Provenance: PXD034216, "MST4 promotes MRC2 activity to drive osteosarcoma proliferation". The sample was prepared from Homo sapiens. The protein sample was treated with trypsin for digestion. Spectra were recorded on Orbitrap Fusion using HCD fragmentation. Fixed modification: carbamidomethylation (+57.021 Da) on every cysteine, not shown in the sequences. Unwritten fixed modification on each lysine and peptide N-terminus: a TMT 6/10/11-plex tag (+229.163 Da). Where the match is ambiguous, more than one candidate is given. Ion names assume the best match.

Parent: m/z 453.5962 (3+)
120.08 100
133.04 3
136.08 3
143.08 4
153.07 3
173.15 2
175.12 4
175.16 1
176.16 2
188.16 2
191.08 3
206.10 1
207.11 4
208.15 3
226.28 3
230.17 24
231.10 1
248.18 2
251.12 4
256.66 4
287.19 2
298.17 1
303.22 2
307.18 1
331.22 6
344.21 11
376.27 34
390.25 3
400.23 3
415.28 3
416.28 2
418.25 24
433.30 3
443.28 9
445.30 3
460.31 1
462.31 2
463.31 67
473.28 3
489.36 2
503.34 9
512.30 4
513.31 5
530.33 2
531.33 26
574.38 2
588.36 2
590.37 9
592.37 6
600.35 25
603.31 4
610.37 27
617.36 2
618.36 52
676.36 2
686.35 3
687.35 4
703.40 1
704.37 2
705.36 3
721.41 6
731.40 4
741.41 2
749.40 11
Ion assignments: y1 at 376.27, y2 at 463.31, y3 at 610.37, y4 at 741.41, b1 at 331.22, b2 at 418.25, b3 at 531.33, b4 at 618.36, b5 at 749.40, y2-H2O at 445.30, y3-H2O at 592.37, b2-H2O at 400.23, b4-H2O at 600.35, b5-H2O at 731.40, a1 at 303.22, a2 at 390.25, a3 at 503.34, a4 at 590.37, a5 at 721.41, imm F at 120.08, intact tag at 230.17
Sequences that fit: {"TSLSMFSK": 0.99}
Chemical formula: C55[13C]8H105N11[15N]2O17S; Monoisotopic mass: 1357.7681 Da; Backbone bonds with an ion: 7 of 7; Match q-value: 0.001; From protein: Sorting nexin-2 (SNX2, O60749); Protein's organism: Homo sapiens; Precursor neutral mass: 1357.767 Da; Order taken from the database: none